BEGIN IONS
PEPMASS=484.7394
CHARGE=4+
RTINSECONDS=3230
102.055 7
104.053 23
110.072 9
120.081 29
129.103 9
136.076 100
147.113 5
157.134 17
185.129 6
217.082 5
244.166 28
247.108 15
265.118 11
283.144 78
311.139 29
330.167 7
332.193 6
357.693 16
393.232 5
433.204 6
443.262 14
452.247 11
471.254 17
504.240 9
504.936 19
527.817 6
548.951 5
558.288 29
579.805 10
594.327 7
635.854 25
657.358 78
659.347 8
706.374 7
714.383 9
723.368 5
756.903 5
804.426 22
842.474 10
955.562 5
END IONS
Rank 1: EYMTGPVHGIHPLAN[Deamidated]GGGK
Reliability: probable, 85%
Lower-ranked matches: something unlisted - outside chance, 15%
Formula: C85H130N24O26S | Theoretical neutral mass: 1934.9309 Da | Error: -1.2 ppm | Matched intensity: 38% | Cleavages seen: 8 of 18
Peak annotations: 136.076 -> imm. Y; 104.053 -> imm. M; 504.936 -> y16+++; 471.254 -> y15+++; 357.693 -> y8++; 265.118 -> a2; 452.247 -> y14+++; 579.805 -> y12++; 504.240 -> y6; 714.383 -> y8; 129.103 -> y1-H2O; 110.072 -> imm. H; 102.055 -> a1; 706.374 -> y15++; 433.204 -> y5; 147.113 -> y1; 756.903 -> y16++

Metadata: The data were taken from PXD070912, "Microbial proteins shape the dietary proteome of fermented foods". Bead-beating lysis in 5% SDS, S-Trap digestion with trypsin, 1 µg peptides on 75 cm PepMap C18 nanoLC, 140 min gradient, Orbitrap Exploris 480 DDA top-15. Sample conditions: material: tempeh; extract: SDS lysate, S-Trap tryptic peptides. Proteins were digested with trypsin. MS/MS on Orbitrap Exploris 480, fragmentation by HCD.